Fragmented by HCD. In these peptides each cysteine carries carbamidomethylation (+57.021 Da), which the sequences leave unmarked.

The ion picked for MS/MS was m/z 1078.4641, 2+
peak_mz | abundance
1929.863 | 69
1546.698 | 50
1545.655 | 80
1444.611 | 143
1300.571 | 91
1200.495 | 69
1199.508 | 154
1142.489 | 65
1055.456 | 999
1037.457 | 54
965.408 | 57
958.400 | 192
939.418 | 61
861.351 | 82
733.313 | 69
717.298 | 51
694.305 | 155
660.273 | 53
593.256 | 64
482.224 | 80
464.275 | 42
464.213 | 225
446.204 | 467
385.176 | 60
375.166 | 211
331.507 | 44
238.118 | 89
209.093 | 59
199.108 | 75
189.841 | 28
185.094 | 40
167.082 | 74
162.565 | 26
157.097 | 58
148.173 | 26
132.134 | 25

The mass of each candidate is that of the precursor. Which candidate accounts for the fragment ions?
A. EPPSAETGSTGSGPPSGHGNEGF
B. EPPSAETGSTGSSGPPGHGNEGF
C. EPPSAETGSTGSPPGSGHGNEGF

The answer is C, EPPSAETGSTGSPPGSGHGNEGF. Match counts for b and y ions: 11 for A, 11 for B and 13 for C.

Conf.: high, 99%
Fragment matches: 157.10 is internal-PS-CO, 167.08 is internal-PS-H2O, 185.09 is internal-PS, 199.11 is a2, 209.09 is b2-H2O, 464.21 is b5-H2O, 482.22 is b5, 593.26 is b6-H2O, 660.27 is y6, 694.31 is y15²⁺, 717.30 is y7, 861.35 is y9, 939.42 is b10-H2O, 958.40 is y10, 965.41 is y21²⁺, 1037.46 is y11-H2O, 1055.46 is y11, 1142.49 is y12, 1199.51 is y13, 1300.57 is y14, 1444.61 is y16, 1545.66 is y17